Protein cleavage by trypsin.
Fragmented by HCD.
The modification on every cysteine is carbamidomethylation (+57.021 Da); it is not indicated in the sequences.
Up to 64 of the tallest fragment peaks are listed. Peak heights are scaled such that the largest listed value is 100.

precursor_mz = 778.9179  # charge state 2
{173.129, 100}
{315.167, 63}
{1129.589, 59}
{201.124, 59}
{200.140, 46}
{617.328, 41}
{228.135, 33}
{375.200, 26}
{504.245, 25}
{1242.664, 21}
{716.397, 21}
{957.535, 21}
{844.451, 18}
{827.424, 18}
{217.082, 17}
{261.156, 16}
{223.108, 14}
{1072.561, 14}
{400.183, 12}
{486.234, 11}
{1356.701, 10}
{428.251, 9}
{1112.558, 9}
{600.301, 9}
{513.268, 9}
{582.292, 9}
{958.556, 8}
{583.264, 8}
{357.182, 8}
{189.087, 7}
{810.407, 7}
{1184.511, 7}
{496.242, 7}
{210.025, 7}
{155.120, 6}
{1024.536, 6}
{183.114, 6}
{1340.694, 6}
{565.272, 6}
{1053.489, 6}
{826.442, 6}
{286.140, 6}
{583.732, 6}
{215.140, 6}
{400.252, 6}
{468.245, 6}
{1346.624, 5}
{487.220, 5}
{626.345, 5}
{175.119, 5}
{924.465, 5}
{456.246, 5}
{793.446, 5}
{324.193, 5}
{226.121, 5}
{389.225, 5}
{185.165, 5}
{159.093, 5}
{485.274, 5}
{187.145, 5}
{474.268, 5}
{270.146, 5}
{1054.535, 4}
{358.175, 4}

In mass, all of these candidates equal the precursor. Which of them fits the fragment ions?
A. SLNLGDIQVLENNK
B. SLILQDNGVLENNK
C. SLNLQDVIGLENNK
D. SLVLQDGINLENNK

Candidate A, SLNLGDIQVLENNK.

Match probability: 0.99
What each peak is: {"173.129": "a2", "183.114": "b2-H2O", "200.140": "int LN-CO", "201.124": "b2", "228.135": "int LN", "261.156": "y2", "286.140": "int LGD", "315.167": "b3", "358.175": "y3-NH3", "375.200": "y3", "400.183": "int NLGD", "428.251": "b4", "456.246": "int DIQV", "468.245": "b5-NH3", "485.274": "b5", "486.234": "y4-H2O", "487.220": "y4-NH3", "504.245": "y4", "582.292": "b6-H2O", "583.264": "b6-NH3", "600.301": "b6", "617.328": "y5", "716.397": "y6", "826.442": "y7-H2O", "827.424": "y7-NH3", "844.451": "y7", "957.535": "y8", "1072.561": "y9", "1112.558": "y10-NH3", "1129.589": "y10", "1242.664": "y11", "1356.701": "y12"}